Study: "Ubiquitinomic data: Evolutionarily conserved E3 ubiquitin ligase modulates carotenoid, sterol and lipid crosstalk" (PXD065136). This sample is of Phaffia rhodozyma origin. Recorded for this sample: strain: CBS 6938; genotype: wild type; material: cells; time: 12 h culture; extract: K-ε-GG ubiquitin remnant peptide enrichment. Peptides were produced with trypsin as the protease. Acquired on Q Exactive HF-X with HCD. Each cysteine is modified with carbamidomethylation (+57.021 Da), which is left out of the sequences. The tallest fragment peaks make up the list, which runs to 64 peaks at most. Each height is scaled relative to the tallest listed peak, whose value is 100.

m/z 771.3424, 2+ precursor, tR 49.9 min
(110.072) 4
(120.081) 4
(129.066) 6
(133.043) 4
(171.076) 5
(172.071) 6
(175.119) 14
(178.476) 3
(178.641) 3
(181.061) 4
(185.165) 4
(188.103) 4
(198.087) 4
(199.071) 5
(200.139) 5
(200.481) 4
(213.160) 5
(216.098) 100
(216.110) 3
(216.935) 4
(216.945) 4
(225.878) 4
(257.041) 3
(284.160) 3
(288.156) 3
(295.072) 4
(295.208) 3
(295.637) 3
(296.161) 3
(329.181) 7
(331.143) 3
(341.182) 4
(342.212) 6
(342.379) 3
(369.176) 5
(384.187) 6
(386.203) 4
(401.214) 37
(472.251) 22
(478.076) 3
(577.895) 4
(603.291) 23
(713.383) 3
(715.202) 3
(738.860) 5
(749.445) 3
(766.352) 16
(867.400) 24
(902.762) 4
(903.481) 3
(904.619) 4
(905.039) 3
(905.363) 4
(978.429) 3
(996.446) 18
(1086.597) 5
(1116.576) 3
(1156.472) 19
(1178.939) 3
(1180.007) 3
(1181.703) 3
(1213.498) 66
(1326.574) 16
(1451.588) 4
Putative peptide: TNIGCETYMAPER, probability 0.99
Modified residues: only the fixed ones
Molecular formula: C63H100N18O23S2
Share of listed intensity explained: 71%
From protein: mitogen-activated protein kinase kinase (A0A0F7ST14)
Protein positions: 425-437
Organism: Phaffia rhodozyma
Order not shown by the fragments: T1-N2, P11-E12
What each peak is: 216.098 = b2+; 1213.498 = y10+; 401.214 = y3+; 867.400 = y7+; 603.291 = y5+; 472.251 = y4+; 1156.472 = y9+; 996.446 = y8+; 766.352 = y6+; 1326.574 = y11+; 175.119 = y1+; 329.181 = b3+; 384.187 = y3-NH3+; 199.071 = b2-NH3+; 369.176 = b4-NH3+; 188.103 = a2+; 133.043 = Imm-C(cam); 198.087 = b2-H2O+; 386.203 = b4+; 331.143 = int. IGC; 978.429 = y8-H2O+